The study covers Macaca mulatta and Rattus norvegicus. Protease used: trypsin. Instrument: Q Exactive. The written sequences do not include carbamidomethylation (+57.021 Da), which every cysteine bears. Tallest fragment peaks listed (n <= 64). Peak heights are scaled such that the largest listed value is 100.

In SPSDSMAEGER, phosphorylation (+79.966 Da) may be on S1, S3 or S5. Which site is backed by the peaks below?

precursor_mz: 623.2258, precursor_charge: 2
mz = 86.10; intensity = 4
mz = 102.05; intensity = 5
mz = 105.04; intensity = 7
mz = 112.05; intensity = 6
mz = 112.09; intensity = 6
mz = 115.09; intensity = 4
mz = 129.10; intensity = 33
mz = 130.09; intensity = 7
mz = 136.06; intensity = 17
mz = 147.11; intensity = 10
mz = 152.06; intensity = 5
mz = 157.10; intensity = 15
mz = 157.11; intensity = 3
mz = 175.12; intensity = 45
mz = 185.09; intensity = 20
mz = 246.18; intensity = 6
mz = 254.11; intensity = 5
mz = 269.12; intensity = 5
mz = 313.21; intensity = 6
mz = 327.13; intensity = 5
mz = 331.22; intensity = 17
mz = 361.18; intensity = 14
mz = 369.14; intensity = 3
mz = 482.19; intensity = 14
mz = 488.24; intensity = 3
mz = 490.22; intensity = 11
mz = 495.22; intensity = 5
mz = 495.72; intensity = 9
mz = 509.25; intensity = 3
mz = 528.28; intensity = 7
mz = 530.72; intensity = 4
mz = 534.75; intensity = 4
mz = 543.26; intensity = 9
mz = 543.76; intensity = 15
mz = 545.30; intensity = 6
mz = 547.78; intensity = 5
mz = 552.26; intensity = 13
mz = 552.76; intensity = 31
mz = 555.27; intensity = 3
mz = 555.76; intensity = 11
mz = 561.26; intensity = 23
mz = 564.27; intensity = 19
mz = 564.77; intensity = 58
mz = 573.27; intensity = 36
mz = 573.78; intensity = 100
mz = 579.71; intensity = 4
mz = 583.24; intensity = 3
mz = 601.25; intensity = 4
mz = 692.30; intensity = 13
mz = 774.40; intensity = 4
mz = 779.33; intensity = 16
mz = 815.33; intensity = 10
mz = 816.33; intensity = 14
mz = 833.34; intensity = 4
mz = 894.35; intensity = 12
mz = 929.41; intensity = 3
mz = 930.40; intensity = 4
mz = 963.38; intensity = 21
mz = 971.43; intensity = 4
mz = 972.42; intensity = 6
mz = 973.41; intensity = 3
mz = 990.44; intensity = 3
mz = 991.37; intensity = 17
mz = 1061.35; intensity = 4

The peptide is SPS[+79.9663]DSMAEGER, with the modification on S3. Ion evidence (b2 at 185.09, y10(2+) at 579.71 and y9 at 1061.35) fits S3, not S1. y7 at 779.33 and y8 at 894.35 will fit S3 but will not fit S5.

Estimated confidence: confident
Annotated peaks: 175.12 is y1, 361.18 is y3, 490.22 is y4, 561.26 is y5, 692.30 is y6, 779.33 is y7, 894.35 is y8, 1061.35 is y9, 579.71 is y10(2+), 185.09 is b2, 157.11 is y1-H2O, 963.38 is y9-H3PO4, 482.19 is y9-H3PO4(2+), 530.72 is y10-H3PO4(2+), 254.11 is b3-H3PO4, 369.14 is b4-H3PO4, 157.10 is a2, 102.05 is imm. E, 112.09 is imm. R-NH3